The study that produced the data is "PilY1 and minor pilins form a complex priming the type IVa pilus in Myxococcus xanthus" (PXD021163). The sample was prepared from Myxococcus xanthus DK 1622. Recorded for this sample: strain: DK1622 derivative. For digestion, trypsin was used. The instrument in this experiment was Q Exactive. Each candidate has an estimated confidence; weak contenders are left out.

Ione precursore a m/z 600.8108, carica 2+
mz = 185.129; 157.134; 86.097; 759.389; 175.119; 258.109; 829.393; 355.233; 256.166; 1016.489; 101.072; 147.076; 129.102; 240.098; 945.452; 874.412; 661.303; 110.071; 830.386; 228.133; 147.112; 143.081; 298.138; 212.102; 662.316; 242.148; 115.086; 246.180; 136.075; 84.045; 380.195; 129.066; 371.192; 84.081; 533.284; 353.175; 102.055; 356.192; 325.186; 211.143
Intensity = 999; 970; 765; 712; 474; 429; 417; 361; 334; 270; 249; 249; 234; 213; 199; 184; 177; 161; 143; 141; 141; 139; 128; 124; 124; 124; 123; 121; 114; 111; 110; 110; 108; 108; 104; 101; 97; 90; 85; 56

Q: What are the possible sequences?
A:
- ALAADPEASEVK	99%

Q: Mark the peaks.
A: 84.05 [imm. E-H2O], 84.08 [imm. K-NH3], 86.10 [imm. L/I], 102.06 [imm. E], 115.09 [internal-AA-CO], 129.10 [y(1)-H2O], 143.08 [internal-AA], 147.11 [y(1)], 157.13 [a(2)], 185.13 [b(2)], 246.18 [y(2)], 256.17 [b(3)], 258.11 [internal-AAD], 298.14 [internal-PEA], 371.19 [y(7)-H2O++], 380.20 [y(7)++], 533.28 [y(5)], 759.39 [y(7)], 874.41 [y(8)], 945.45 [y(9)], 1016.49 [y(10)]

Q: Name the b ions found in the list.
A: b2 and b3.

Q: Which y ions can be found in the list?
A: y1, y2, y5, y7, y8, y9 and y10.